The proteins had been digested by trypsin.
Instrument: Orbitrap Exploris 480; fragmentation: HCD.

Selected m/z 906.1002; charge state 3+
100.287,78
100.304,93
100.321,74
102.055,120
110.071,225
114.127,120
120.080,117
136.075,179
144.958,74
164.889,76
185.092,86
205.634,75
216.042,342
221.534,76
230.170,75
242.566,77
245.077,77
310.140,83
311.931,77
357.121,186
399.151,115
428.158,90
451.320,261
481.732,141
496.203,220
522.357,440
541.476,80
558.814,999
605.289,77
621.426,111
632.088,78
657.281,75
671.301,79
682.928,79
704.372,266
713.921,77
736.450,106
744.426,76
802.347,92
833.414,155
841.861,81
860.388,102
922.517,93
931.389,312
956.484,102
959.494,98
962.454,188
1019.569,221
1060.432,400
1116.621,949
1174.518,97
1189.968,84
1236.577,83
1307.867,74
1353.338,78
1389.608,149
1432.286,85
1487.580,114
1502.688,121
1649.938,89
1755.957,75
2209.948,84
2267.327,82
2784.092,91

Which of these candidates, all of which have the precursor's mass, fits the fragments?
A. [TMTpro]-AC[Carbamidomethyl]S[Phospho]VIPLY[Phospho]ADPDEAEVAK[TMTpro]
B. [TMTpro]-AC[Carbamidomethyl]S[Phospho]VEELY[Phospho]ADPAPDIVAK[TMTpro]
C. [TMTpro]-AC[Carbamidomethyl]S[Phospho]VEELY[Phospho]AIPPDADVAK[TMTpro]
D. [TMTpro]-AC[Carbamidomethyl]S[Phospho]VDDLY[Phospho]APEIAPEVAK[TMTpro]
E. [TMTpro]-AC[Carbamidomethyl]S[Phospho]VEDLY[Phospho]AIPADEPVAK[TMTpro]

The answer is C. Matched b and y fragment ions: 4 for A, 7 for B, 12 for C, 4 for D and 5 for E.

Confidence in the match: 0.99
What each peak is: 102.06 is imm E, 136.08 is imm Y, 216.04 is imm Y(ph), 310.14 is internal-PPD, 357.12 is internal-LY[Phospho], 399.15 is internal-PDAD, 428.16 is internal-LY[Phospho]A, 451.32 is y1, 496.20 is internal-PPDAD, 522.36 is y2, 558.81 is y8++, 621.43 is y3, 704.37 is b4-H3PO4, 736.45 is y4, 802.35 is b4, 833.41 is b5-H3PO4, 922.52 is y6, 931.39 is b5, 962.45 is b6-H3PO4, 1019.57 is y7, 1060.43 is b6, 1116.62 is y8, 1389.61 is b9-H3PO4, 1487.58 is b9, 1502.69 is b10-H3PO4